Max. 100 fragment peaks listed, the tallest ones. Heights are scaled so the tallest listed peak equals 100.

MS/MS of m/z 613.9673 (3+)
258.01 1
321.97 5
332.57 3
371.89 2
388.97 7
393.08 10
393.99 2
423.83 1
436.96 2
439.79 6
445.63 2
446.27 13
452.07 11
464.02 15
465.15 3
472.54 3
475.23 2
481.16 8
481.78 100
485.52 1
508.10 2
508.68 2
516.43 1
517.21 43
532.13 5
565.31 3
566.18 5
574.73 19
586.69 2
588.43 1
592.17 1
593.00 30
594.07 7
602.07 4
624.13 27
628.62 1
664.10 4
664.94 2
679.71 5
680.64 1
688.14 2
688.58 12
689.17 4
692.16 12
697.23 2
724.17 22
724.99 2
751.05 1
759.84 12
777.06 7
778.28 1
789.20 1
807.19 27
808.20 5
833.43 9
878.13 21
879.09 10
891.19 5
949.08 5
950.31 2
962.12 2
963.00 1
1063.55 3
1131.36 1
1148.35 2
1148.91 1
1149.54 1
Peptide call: [TMTpro]-M[Oxidation]PDLNAADVEAAM[Oxidation]R (99%)
Modified residues: a TMTpro tag on the N-terminus, oxidation on M1 and oxidation on M13
Precursor mass error: -1.4 ppm
Intensity explained: 82%
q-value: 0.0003
Observed mass: 1838.880 Da
Order taken from the database: P2-D3, L4-N5
What each peak is: 481.78 is b6(2+); 517.21 is b7(2+); 593.00 is y5; 807.19 is y7; 624.13 is b9(2+); 724.17 is b11(2+); 878.13 is y8; 574.73 is b8(2+); 464.02 is y4; 446.27 is b5(2+); 688.58 is b10(2+); 759.84 is b12(2+); 692.16 is y6; 452.07 is b1; 393.08 is y3; 879.09 is y8 M+1; 833.43 is b13(2+); 594.07 is y5 M+1; 439.79 is y8(2+); 321.97 is y2; 679.71 is b10-18(2+); 891.19 is b5; 808.20 is y7 M+1; 664.10 is b3; 465.15 is y4 M+1; 508.10 is b7-18(2+); 475.23 is y9(2+); 393.99 is y3 M+1; 1148.35 is b8; 664.94 is b3 M+1

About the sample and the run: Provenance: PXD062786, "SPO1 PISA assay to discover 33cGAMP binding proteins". The origin of the sample is Bacillus phage SPO1. The study asks which proteins in Bacillus phage SPO1-infected cell lysate bind the bacterial immune signal 3′3′-cGAMP, as part of discovering the anti-CBASS protein Acb4. Lysates were incubated with buffer, 3′3′-cGAMP or 3′3′-cGG, heated across a temperature gradient, and the soluble proteins were compared by TMT-multiplexed proteome integral solubility alteration (PISA) proteomics. Experimental condition: material: phage-infected cell lysate; extract: soluble protein after heat treatment (PISA); multiplexed conditions: buffer control, 3′3′-cGAMP 200 µM, 3′3′-cGG 200 µM; heat gradient 48–58 °C. Proteins were cut into peptides with trypsin. Fragmentation was carried out by CID, with Orbitrap Eclipse as the instrument. MS2 resolution: low (0.5 m/z tolerance).